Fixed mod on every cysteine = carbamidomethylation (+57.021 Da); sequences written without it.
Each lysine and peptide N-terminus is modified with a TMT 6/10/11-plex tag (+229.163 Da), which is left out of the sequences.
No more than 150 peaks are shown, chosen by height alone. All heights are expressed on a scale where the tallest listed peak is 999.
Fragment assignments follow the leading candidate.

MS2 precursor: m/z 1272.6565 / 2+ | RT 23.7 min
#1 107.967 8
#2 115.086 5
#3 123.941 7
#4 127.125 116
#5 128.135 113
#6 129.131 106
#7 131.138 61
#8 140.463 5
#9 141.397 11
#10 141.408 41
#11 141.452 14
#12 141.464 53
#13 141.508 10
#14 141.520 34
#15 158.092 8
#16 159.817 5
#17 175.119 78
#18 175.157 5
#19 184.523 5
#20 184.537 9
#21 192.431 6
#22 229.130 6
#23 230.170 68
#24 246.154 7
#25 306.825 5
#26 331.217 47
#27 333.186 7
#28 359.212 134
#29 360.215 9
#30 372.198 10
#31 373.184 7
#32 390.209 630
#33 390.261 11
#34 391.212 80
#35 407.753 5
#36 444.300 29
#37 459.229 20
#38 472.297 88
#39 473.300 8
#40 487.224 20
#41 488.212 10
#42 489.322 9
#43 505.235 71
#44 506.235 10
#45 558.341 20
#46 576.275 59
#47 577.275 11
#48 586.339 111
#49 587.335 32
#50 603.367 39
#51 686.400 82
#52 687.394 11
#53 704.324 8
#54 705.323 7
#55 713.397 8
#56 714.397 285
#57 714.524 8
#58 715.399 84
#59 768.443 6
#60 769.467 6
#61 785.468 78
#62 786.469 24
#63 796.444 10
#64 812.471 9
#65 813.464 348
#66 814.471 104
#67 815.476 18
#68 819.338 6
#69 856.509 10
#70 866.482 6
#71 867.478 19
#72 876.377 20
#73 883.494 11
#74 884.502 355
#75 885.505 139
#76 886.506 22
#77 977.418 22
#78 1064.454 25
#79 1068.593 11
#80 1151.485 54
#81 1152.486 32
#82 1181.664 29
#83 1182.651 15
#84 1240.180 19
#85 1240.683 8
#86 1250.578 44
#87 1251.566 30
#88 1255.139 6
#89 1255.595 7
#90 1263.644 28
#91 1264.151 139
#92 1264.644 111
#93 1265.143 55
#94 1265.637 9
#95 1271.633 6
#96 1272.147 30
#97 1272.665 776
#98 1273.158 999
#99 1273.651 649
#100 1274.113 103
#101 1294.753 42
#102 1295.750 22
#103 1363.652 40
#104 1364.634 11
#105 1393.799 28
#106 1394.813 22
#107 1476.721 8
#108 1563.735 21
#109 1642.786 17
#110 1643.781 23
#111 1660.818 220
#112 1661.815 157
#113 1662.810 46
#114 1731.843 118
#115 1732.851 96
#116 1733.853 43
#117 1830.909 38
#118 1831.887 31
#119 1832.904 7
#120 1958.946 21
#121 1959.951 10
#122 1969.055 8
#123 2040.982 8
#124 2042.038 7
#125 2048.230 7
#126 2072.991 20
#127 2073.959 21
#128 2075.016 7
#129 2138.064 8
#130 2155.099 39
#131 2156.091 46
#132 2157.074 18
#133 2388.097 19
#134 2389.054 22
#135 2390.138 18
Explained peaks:
| m/z | ion |
|---|---|
| 127.125 | reporter |
| 128.135 | reporter |
| 129.131 | reporter |
| 131.138 | reporter |
| 158.092 | y1-NH3 |
| 175.119 | y1 |
| 229.130 | y2-NH3 |
| 230.170 | intact tag |
| 246.154 | y2 |
| 331.217 | a1 |
| 333.186 | y3 |
| 359.212 | b1 |
| 360.215 | b1 M+1 |
| 372.198 | y4-H2O |
| 373.184 | y4-NH3 |
| 390.209 | y4 |
| 391.212 | y4 M+1 |
| 444.300 | a2 |
| 472.297 | b2 |
| 473.300 | b2 M+1 |
| 487.224 | y5-H2O |
| 488.212 | y5-NH3 |
| 505.235 | y5 |
| 506.235 | y5 M+1 |
| 558.341 | a3 |
| 576.275 | y6 |
| 577.275 | y6 M+1 |
| 586.339 | b3 |
| 686.400 | a4 |
| 714.397 | b4 |
| 715.399 | b4 M+1 |
| 785.468 | a5 |
| 786.469 | a5 M+1 |
| 796.444 | b5-NH3 |
| 813.464 | b5 |
| 814.471 | b5 M+1 |
| 815.476 | b5 M+2 |
| 856.509 | a6 |
| 866.482 | b6-H2O |
| 867.478 | b6-NH3 |
| 876.377 | y9 |
| 884.502 | b6 |
| 885.505 | b6 M+1 |
| 886.506 | b6 M+2 |
| 977.418 | y10 |
| 1064.454 | y11 |
| 1068.593 | b8 |
| 1151.485 | y12 |
| 1152.486 | y12 M+1 |
| 1181.664 | b9 |
| 1263.644 | precursor-H2O 2+ |
| 1264.151 | precursor-NH3 2+ |
| 1264.644 | precursor-NH3 2+ M+1 |
| 1265.143 | precursor-NH3 2+ M+2 |
| 1265.637 | precursor-NH3 2+ M+3 |
| 1294.753 | b10 |
| 1295.750 | b10 M+1 |
| 1363.652 | y14 |
| 1393.799 | b11 |
| 1394.813 | b11 M+1 |
| 1476.721 | y15 |
| 1563.735 | y16 |
| 1642.786 | y17-H2O |
| 1643.781 | y17-NH3 |
| 1660.818 | y17 |
| 1661.815 | y17 M+1 |
| 1662.810 | y17 M+2 |
| 1731.843 | y18 |
| 1732.851 | y18 M+1 |
| 1733.853 | y18 M+2 |
| 1830.909 | y19 |
| 1958.946 | y20 |
| 1959.951 | y20 M+1 |
| 1969.055 | b17 |
| 2072.991 | y21 |
| 2138.064 | b19-NH3 |
| 2155.099 | b19 |
| 2156.091 | b19 M+1 |
Best hit: ELNQVAPSLLVSSTGNEAN[Deamidated]GSAR (0.99)
Calculated mass: 2543.3030 Da | Precursor mass error: -1.8 ppm | Backbone bonds with an ion: 20 of 22 | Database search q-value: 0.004 | Protein match: TonB-dependent receptor (D0Y83_00785, A0A222ERQ0) | Protein positions: 86-108 | Organism: Qipengyuania flava | Measured neutral mass: 2543.298 Da | Residues the ladder does not order: G15-E17

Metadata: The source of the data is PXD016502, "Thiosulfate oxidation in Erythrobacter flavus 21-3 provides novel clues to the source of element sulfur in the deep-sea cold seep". The sample originates from Qipengyuania flava. Proteins were digested with trypsin. Tandem mass spectra were obtained on Q Exactive Plus by means of HCD fragmentation.